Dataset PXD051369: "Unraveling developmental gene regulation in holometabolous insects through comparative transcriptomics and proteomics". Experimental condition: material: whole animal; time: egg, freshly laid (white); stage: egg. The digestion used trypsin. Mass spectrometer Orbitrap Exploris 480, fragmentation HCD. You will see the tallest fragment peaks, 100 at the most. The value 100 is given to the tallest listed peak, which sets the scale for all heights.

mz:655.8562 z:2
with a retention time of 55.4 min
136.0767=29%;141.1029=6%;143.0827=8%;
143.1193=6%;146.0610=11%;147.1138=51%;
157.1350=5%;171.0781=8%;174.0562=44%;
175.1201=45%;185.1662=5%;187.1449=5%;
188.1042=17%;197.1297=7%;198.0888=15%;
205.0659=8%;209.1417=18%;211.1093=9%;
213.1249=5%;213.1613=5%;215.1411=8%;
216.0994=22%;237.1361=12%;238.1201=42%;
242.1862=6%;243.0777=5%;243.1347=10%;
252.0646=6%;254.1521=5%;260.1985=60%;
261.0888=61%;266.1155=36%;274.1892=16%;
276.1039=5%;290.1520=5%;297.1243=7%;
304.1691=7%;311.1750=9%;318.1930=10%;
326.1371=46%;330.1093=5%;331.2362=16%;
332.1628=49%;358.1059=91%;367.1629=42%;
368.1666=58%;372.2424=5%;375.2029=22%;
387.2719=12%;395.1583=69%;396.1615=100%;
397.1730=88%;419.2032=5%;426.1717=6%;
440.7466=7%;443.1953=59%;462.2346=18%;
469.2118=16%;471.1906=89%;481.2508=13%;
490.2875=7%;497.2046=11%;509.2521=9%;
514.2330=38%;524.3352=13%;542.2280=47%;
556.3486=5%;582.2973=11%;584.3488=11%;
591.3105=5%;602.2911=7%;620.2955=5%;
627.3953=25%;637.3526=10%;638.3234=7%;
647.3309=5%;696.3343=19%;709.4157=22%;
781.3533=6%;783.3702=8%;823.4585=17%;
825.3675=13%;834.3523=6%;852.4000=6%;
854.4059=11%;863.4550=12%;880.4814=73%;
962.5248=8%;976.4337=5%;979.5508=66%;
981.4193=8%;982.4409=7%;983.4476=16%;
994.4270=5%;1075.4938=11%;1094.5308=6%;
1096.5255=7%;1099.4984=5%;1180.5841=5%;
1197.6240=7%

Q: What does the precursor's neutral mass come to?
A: It comes to 1309.698 Da, via (m/z − 1.00728) × 2.

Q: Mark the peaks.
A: {"y1": 175.1201, "y2": 274.1892, "y3": 387.2719, "y4": 524.3352, "y6": 709.4157, "y7": 823.4585, "y8": 880.4814, "y8 2+": 440.7466, "y9": 979.5508, "y10": 1197.6240, "b2": 332.1628, "y8-NH3": 863.4550, "y9-NH3": 962.5248, "y10-NH3": 1180.5841, "a2": 304.1691}

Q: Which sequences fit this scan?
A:
1. LW(+31.99)VGNGQHIVR (90%)

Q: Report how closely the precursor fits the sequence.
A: The theoretical value, m/z 655.8518, yields a relative error of +6.7 ppm.

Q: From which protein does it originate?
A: Low molecular mass lipoprotein PBMHPC-21 (P09337), residues 87 to 97; it is shared, with other genes numbering 2.

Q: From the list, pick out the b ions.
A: b2.

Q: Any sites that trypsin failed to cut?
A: There are none.